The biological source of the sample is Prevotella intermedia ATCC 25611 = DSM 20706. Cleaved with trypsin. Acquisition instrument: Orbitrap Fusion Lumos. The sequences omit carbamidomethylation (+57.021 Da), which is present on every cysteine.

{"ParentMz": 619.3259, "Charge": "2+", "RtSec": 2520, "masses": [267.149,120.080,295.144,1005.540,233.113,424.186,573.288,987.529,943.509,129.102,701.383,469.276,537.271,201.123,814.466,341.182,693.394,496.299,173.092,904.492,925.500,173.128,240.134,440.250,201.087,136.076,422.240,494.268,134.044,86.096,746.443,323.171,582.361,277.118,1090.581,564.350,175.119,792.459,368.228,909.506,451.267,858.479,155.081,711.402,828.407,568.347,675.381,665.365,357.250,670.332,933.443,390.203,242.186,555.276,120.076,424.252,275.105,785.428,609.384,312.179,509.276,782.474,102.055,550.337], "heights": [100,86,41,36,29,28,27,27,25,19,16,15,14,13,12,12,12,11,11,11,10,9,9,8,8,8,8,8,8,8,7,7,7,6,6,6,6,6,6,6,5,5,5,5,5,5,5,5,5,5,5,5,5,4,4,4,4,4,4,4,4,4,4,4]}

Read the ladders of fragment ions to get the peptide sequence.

Taking the precursor at m/z 619.3259 with its charge of 2+, we get a neutral mass of 1236.637 Da.

Starting from water plus a proton (19.018), the y series reads from the C-terminus:
y1 134.044: +115.026 = D
y2 233.113: +99.069 = V
y? 573.288: +340.175 = an open gap
y? 701.383: +128.095 = K
y? 814.466: +113.083 = L/I
y? 943.509: +129.043 = E
y? 1090.581: +147.072 = F
Mass difference, last y ion to MH+: 147.06 = F

b series from the N-terminal end, starting value H+ (1.007):
b2 295.144: +294.137 = a mass that would fit F + F
b3 424.186: +129.042 = E
b4 537.271: +113.085 = L/I
b5 665.365: +128.094 = K
b? 904.492: +239.127 = an open gap
b? 1005.540: +101.048 = T
MH+ less water exceeds the last b ion by 214.09, corresponding to a mass that would fit D + V

Partial sequence: FFELK{239.127}TVD. L stands for leucine or isoleucine, which have the same mass.

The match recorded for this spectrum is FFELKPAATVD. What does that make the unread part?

Gap 239.127 -> PAA (239.127)
Peptide mass: 1236.639 Da (calculated).

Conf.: very strong
Marked peaks:
134.044,y1
233.113,y2
573.288,y6
701.383,y7
814.466,y8
943.509,y9
1090.581,y10
295.144,b2
424.186,b3
537.271,b4
665.365,b5
904.492,b8
1005.540,b9
555.276,y6-H2O
925.500,y9-H2O
987.529,b9-H2O
494.268,b9-H2O^2+
267.149,a2
509.276,a4
155.081,int AT-H2O
173.092,int AT
173.128,int TV-CO
201.123,int TV
240.134,int PAA
242.186,int LK
277.118,int FE
341.182,int PAAT
368.228,int KPAA
390.203,int FEL
440.250,int PAATV
86.096,imm. L/I
102.055,imm. E
120.080,imm. F